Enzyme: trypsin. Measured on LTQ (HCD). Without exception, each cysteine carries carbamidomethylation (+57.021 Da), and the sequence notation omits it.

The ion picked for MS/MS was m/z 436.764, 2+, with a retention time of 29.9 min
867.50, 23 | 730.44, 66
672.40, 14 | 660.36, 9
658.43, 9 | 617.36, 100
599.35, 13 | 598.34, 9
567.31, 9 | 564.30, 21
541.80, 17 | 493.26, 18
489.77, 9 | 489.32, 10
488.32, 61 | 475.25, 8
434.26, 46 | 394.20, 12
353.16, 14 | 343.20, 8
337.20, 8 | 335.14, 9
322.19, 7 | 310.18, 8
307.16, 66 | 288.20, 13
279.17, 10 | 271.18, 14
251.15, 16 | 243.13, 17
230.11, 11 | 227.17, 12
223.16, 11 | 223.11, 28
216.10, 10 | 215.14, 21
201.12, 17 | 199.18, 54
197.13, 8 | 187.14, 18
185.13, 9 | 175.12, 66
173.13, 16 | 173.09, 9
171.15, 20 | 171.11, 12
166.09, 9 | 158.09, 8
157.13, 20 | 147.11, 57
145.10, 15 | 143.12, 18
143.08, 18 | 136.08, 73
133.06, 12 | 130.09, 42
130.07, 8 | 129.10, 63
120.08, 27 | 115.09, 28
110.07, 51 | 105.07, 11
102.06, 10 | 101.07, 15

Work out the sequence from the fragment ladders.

A neutral mass of 871.513 Da follows from the precursor at m/z 436.764 with charge 2+.

y ions: C-terminus first, starting mass water plus a proton (19.018):
y1 175.12: +156.10 = R
y2 288.20: +113.08 = L/I
y4 488.32: +200.12 = maybe L/I + S, or T + V; order not shown
y5 617.36: +129.04 = E
y6 730.44: +113.08 = L/I
Subtracting the last y ion from MH+: 142.08 = possibly A + A

Reading, N- to C-terminus: [142.08]LE[200.12]LR (unresolved stretches are given as masses). Each L may be isoleucine.

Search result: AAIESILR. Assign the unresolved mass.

Gap 142.08 -> AA (142.074)
Gap 200.12 -> SI (200.116)
The peptide's calculated mass is 871.513 Da.

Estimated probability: 99%
What each peak is: imm(E) at 102.06, a2 at 115.09, b2 at 143.08, y1-NH3 at 158.09, y1 at 175.12, y2-NH3 at 271.18, y2 at 288.20, y4 at 488.32, b6-H2O at 567.31, y5-H2O at 599.35, y5 at 617.36, y6 at 730.44